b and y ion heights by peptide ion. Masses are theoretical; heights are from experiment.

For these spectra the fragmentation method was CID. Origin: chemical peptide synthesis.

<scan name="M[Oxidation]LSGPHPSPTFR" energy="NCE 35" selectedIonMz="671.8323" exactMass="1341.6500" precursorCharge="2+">
<mz>261.127 320.150 322.187 348.159 405.180 412.192 421.219 423.235 498.257 502.233 511.242 520.288 541.773 598.315 607.320 704.373 736.345 823.377 841.432 920.429 938.484 995.506 1021.477 1082.538 1168.546 1195.622</mz>
<intensity>5 1 8 3 5 3 8 2 11 4 3 17 34 10 31 100 3 15 3 3 19 18 1 19 7 4</intensity>
<label>"b2" "b6^2" "y2" "b3" "b4" "b8^2" "y7^2" "y3" "y9^2" "b5" "b10^2" "y4" "y10^2" "y11^2" "y5" "y6" "b7" "b8" "y7" "b9" "y8" "y9" "b10" "y10" "b11" "y11"</label>
</scan>

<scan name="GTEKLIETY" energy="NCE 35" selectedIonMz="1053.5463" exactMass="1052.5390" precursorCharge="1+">
<mz>412.171 416.214 525.255 529.298 638.340 642.382 766.435 771.425 872.472 895.477 996.525</mz>
<intensity>1 9 1 55 2 98 16 88 100 7 1</intensity>
<label>"y3" "b4" "y4" "b5" "y5" "b6" "y6" "b7" "b8" "y7" "y8"</label>
</scan>

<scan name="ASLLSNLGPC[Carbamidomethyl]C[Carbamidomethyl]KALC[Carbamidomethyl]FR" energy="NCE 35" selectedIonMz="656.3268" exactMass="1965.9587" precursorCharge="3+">
<mz>241.613 272.160 322.187 385.245 397.721 472.277 477.736 482.218 586.320 595.302 606.278 634.788 651.321 666.339 686.839 691.331 699.404 748.352 756.425 791.868 794.434 823.397 848.410 853.478 896.931 904.952 948.468 1013.508</mz>
<intensity>1 8 1 10 3 3 3 3 5 2 31 80 2 4 2 27 13 31 5 100 1 1 53 2 2 17 1 1</intensity>
<label>"y3^2" "b3" "y2" "b4" "y6^2" "b5" "y7^2" "y3" "b6" "y4" "y9^2" "y10^2" "b12^2" "y5" "b13^2" "y11^2" "b7" "y12^2" "b8" "y13^2" "y6" "b15^2" "y14^2" "b9" "b16^2" "y15^2" "y16^2" "b10"</label>
</scan>

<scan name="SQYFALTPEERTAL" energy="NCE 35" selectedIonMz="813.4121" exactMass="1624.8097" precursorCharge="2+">
<mz>304.187 379.161 408.217 460.288 515.282 526.230 589.330 597.267 624.335 661.822 705.867 710.351 712.346 718.373 747.865 769.896 815.426 908.451 916.473 1029.557 1037.494 1100.595 1166.536 1247.663 1322.638 1410.726 1423.685 1494.722</mz>
<intensity>1 9 1 10 1 5 32 14 1 3 12 27 6 3 61 5 1 1 100 37 2 25 3 13 3 6 1 1</intensity>
<label>"y3" "b3" "y7^2" "y4" "y9^2" "b4" "y5" "b5" "y11^2" "b11^2" "y12^2" "b6" "b12^2" "y6" "b13^2" "y13^2" "y7" "b8" "y8" "y9" "b9" "y10" "b10" "y11" "b11" "y12" "b12" "b13"</label>
</scan>

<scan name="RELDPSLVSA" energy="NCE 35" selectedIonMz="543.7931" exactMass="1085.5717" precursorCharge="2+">
<mz>177.087 276.155 286.151 349.677 389.239 399.235 406.219 455.753 476.271 499.269 514.262 573.324 611.315 688.351 698.347 801.435 811.431 910.499 997.531</mz>
<intensity>16 7 1 1 1 1 7 87 1 100 6 5 1 1 1 1 23 54 1</intensity>
<label>"y2" "y3" "b2" "b6^2" "y4" "b3" "b7^2" "b8^2" "y5" "b9^2" "b4" "y6" "b5" "y7" "b6" "y8" "b7" "b8" "b9"</label>
</scan>

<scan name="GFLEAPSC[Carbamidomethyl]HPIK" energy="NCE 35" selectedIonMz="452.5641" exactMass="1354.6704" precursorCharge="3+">
<mz>147.113 179.128 205.097 247.658 260.197 318.181 327.673 357.250 371.189 419.716 447.224 494.309 500.221 518.261 519.755 576.298 605.290 615.314 654.339 702.346 741.371 838.424 909.461</mz>
<intensity>1 1 12 1 1 8 1 1 1 10 1 1 1 2 26 100 1 1 1 1 1 1 1</intensity>
<label>"y1" "y3^2" "b2" "y4^2" "y2" "b3" "y5^2" "y3" "y6^2" "y7^2" "b4" "y4" "b9^2" "b5" "y9^2" "y10^2" "b11^2" "b6" "y5" "b7" "y6" "y7" "y8"</label>
</scan>

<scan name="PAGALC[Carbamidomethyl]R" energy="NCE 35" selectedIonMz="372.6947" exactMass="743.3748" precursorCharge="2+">
<mz>169.097 175.119 226.119 260.139 297.156 324.168 335.150 410.240 448.234 519.271 570.270 576.292 647.329</mz>
<intensity>25 17 12 3 14 4 7 5 18 8 2 100 37</intensity>
<label>"b2" "y1" "b3" "y4^2" "b4" "y6^2" "y2" "b5" "y3" "y4" "b6" "y5" "y6"</label>
</scan>